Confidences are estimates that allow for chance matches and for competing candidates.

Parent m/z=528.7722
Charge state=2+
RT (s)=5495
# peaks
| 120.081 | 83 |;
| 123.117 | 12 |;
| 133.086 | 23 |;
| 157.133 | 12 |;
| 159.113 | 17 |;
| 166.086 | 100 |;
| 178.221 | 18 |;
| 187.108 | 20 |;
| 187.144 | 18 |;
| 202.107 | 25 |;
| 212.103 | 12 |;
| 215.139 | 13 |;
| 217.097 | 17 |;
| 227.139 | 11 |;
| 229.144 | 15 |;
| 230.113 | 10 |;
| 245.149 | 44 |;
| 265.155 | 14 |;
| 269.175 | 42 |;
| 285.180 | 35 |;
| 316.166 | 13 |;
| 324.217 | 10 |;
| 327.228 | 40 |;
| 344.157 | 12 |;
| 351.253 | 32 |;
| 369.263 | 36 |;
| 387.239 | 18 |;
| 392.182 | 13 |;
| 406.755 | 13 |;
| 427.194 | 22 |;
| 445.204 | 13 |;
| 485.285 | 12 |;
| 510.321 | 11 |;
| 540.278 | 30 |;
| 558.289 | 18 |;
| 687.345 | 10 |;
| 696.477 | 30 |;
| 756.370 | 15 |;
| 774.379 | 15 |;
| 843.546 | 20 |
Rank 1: SQQTIFSVF
Certainty: very strong
Mods: none; Monoisotopic mass: 1055.5288 Da; Precursor error: +1.0 ppm; Backbone bonds with an ion: 5 of 8; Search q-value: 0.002; Taxon: Homo sapiens; Residues whose order the peaks leave open: S1-Q3, F6-S7
Matched peaks: 120.081 is immonium F, 166.086 is y1, 265.155 is y2, 344.157 is b3, 427.194 is b4-H2O, 445.204 is b4, 540.278 is b5-H2O, 558.289 is b5, 687.345 is b6-H2O, 774.379 is b7-H2O

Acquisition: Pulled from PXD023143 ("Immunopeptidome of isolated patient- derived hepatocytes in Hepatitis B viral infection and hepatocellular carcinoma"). The sample analysed here came from Homo sapiens. Conditions of this sample: extract: HLA-I bound peptides (immunoprecipitation). The samples were not digested with a protease. Acquisition: HCD on Orbitrap Fusion Lumos.